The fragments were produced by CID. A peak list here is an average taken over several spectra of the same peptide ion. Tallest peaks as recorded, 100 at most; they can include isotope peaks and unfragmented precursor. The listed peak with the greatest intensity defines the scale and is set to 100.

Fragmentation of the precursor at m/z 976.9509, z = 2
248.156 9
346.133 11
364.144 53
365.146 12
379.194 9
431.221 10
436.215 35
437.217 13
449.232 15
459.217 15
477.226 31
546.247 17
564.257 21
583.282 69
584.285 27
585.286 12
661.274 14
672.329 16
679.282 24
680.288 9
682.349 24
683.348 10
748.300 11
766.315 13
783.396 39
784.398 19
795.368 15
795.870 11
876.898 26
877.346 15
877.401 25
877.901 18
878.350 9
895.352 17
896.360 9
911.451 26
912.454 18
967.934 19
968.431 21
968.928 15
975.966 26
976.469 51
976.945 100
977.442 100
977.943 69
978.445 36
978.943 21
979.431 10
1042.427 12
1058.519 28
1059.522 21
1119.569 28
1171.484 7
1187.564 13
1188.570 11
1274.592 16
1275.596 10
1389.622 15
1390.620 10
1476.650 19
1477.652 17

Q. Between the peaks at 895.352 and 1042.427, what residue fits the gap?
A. The observed gap, 147.075, agrees with the residue mass of phenylalanine (F), 147.068.

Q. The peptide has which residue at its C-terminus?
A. Lysine, i.e. K.

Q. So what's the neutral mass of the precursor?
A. 1951.887 Da, the result of (m/z minus 1.00728) times 2.

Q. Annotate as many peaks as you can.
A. 248.156 y2; 346.133 b3-H2O; 364.144 b3; 365.146 b3 isotope; 379.194 y3; 436.215 y4; 437.217 y4 isotope; 449.232 a4; 459.217 b4-H2O; 477.226 b4; 546.247 b5-H2O; 564.257 b5; 583.282 y5; 584.285 y5 isotope; 585.286 y5 2nd isotope; 661.274 b6-H2O; 679.282 b6; 680.288 b6 isotope; 682.349 y6; 683.348 y6 isotope; 748.300 b7-H2O; 766.315 b7; 783.396 y7; 784.398 y7 isotope; 795.368 y14++; 795.870 y14++ isotope; 876.898 y15++; 877.346 b8-H2O; 877.401 y15++ isotope; 877.901 y15++ 2nd isotope; 878.350 b8-H2O isotope; 895.352 b8; 896.360 b8 isotope; 911.451 y8; 912.454 y8 isotope; 967.934 p-H2O++; 968.431 p-H2O++ isotope; 968.928 p-H2O++ 2nd isotope; 976.945 p++; 977.442 p++ isotope; 977.943 p++ 2nd isotope; 978.445 p++ 3rd isotope; 1042.427 b9; 1058.519 y9; 1059.522 y9 isotope; 1187.564 y10; 1188.570 y10 isotope; 1274.592 y11; 1275.596 y11 isotope; 1389.622 y12; 1390.620 y12 isotope; 1476.650 y13; 1477.652 y13 isotope

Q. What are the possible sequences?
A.
- EAYLSDSEFQTVFGMTK: 0.99

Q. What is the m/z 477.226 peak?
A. m/z 477.226 is due to b4, that is, the first 4 residues (EAYL), charge 1+.

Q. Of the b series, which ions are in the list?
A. b3, b4, b5, b6, b7, b8 and b9.